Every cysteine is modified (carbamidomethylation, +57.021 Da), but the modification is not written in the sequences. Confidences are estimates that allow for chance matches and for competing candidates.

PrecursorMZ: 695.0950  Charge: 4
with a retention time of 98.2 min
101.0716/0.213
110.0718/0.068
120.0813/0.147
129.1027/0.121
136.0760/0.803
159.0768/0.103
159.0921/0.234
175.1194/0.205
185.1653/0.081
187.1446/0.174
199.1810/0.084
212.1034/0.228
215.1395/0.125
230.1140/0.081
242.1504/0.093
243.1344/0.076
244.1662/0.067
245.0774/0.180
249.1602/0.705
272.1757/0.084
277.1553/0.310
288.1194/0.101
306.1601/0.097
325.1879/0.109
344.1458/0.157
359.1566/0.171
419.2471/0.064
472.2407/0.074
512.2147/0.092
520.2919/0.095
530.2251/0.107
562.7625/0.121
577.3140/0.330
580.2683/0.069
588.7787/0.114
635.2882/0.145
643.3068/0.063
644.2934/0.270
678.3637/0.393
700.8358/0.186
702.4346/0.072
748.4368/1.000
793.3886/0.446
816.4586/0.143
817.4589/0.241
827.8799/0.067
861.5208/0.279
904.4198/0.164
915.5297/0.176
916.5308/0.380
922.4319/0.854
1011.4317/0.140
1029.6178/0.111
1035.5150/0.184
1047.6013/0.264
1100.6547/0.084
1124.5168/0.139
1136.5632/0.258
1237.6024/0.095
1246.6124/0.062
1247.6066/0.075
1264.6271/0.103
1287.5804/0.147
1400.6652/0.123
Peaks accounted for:
mz,ion
101.07,imm(Q)
110.07,imm(H)
136.08,imm(Y)
159.08,internal TG
175.12,y1
187.14,internal TI-CO
212.10,internal QT-H2O
215.14,internal TI
230.11,internal QT
242.15,internal QL
243.13,internal IE
245.08,internal ED
249.16,a2
277.16,b2
306.16,y2
419.25,y3
472.24,internal QTIE
520.29,y4
577.31,y5
580.27,b10^2
635.29,b11-H2O^2
644.29,b11^2
678.36,y6
700.84,b12^2
793.39,y7
904.42,y8-H2O
922.43,y8
1035.52,y9
1136.56,y10
1246.61,y11-H2O
1247.61,y11-NH3
1264.63,y11
1287.58,b11
1400.67,b12
First choice: YLAALHENCSQLIQTIEDTGTIMR
Confidence: confident, 99%
Modified residues: only the fixed ones
Precursor error: -0.5 ppm
Share of listed intensity explained: 60%
Protein's organism: Homo sapiens

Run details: Sampled organism(s): Homo sapiens. Sample conditions: material: bladder tissue; method: LC-MS/MS, Q Exactive HF. Cleavage enzyme: trypsin. Fragmentation = HCD.